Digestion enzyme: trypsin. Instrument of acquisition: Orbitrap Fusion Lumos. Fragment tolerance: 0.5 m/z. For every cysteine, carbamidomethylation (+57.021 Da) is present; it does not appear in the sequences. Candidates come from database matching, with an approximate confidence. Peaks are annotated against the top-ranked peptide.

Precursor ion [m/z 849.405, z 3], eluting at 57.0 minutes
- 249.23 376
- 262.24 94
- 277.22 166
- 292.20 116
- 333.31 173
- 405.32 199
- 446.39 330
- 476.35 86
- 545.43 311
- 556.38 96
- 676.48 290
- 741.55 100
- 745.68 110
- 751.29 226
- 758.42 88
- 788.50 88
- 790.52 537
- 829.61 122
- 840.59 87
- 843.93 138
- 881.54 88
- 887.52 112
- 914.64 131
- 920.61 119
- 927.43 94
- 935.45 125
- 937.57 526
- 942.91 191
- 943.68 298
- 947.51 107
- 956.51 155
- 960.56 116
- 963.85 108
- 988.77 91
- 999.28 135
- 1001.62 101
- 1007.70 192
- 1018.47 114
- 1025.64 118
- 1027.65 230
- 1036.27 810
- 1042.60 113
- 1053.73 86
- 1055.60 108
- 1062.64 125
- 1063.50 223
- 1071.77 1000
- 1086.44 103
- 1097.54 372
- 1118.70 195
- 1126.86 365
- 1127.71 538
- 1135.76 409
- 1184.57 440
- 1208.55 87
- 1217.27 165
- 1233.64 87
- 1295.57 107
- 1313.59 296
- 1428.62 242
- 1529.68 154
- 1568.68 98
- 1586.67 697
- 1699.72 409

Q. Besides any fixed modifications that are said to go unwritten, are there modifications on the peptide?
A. None to report.

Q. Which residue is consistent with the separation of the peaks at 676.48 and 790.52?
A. Peak-to-peak difference 114.04; matches asparagine (N), residue mass 114.04.

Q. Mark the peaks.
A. y2 262.24; y3 333.31; y4 446.39; y5 545.43; y6 676.48; y7 790.52; y8 937.57; y9 1097.54; y10 1184.57; y11 1313.59; y12 1428.62; y13 1529.68; y14 1586.67; y15 1699.72; y16(2+) 914.64; y17(2+) 942.91; y18(2+) 1007.70; y19(2+) 1036.27; y20(2+) 1071.77; y21(2+) 1135.76; y22(2+) 1217.27; b2 277.22; b3 405.32; b4 476.35; b9 960.56; b11 1118.70; b12 1233.64; b18(2+) 1001.62; y8-NH3 920.61; y20-H2O(2+) 1062.64; b8-H2O 829.61; a2 249.23

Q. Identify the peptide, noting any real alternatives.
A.
* LYQAGEGKLGTDESCFNMVLASR, confident

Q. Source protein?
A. Annexin (ANXA7, A0A6J0TH16), residues 321 to 343.

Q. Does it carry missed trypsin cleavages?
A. Cleavage was missed after K8, for a total of 1.